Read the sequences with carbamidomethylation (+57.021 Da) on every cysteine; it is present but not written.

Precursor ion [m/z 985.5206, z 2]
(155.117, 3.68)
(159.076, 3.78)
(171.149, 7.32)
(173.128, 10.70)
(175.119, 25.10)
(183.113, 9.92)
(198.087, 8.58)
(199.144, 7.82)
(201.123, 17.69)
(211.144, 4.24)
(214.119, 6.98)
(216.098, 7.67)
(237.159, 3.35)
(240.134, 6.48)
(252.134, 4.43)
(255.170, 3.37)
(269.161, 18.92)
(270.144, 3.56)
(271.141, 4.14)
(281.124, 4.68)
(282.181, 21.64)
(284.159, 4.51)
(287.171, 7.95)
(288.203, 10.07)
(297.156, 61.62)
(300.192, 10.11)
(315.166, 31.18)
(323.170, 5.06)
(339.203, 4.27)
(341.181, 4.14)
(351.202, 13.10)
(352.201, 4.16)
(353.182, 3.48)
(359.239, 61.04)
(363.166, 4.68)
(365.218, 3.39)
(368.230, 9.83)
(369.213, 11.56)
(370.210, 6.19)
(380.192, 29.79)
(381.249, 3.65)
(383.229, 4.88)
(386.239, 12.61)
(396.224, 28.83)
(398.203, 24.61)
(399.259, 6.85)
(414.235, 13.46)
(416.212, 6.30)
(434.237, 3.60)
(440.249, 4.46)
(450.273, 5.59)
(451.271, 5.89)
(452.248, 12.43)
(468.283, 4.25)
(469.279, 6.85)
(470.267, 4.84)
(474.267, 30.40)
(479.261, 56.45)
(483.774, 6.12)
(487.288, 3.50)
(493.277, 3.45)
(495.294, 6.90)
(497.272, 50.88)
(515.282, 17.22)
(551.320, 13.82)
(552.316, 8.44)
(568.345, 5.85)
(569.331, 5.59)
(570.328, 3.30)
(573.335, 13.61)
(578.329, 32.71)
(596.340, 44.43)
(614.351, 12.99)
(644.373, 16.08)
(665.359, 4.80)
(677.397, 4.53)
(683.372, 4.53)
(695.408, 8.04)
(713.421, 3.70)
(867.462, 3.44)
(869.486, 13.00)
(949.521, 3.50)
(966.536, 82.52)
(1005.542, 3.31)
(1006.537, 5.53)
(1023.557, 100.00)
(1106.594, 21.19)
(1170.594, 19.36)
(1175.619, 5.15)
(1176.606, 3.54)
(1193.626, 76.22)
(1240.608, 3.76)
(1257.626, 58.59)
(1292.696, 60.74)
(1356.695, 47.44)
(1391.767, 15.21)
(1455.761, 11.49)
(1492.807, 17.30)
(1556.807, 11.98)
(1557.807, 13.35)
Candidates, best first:
* VGGTVTVVSM(ox)GPPQAVDALR (99%)
PTMs: oxidation on M10
Chemical formula: C84H144N24O28S
Explained intensity: 76%
Bonds covered: 16 of 19
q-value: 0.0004
Measured neutral mass: 1969.027 Da
Residues whose order the peaks leave open: V1-G3, P13-Q14
Identified fragments: internal GT at 159.076, internal VV-CO at 171.149, internal TV-CO at 173.128, y1 at 175.119, internal TV-H2O at 183.113, internal GGT-H2O at 198.087, internal VV at 199.144, internal TV at 201.123, b3 at 214.119, internal GGT at 216.098, internal GPP at 252.134, internal VTV-H2O at 282.181, a4 at 287.171, y2 at 288.203, b4-H2O at 297.156, internal VTV at 300.192, b4 at 315.166, internal PPQ at 323.170, y3 at 359.239, internal GPPQ at 380.192, a5 at 386.239, b5-H2O at 396.224, internal VTVV at 399.259, b5 at 414.235, y4 at 474.267, a6 at 487.288, internal PPQAV at 493.277, b6-H2O at 497.272, b6 at 515.282, y5 at 573.335, b7-H2O at 596.340, b7 at 614.351, y6 at 644.373, b8-H2O at 695.408, b8 at 713.421, y8 at 869.486, y9 at 966.536, y10-H2O at 1005.542, y10-NH3 at 1006.537, y10 at 1023.557, y11-CH4SO at 1106.594, y11 at 1170.594, y12-CH4SO at 1193.626, y12-NH3 at 1240.608, y12 at 1257.626, y13-CH4SO at 1292.696, y13 at 1356.695, y14-CH4SO at 1391.767, y14 at 1455.761, y15-CH4SO at 1492.807, y15 at 1556.807, y15 isotope at 1557.807

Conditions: Sample conditions: organism: Clostridium kluyveri-dominated enrichment culture; material: cell pellet; medium: mineral medium. The proteins had been digested by trypsin. Measured on Q Exactive (HCD).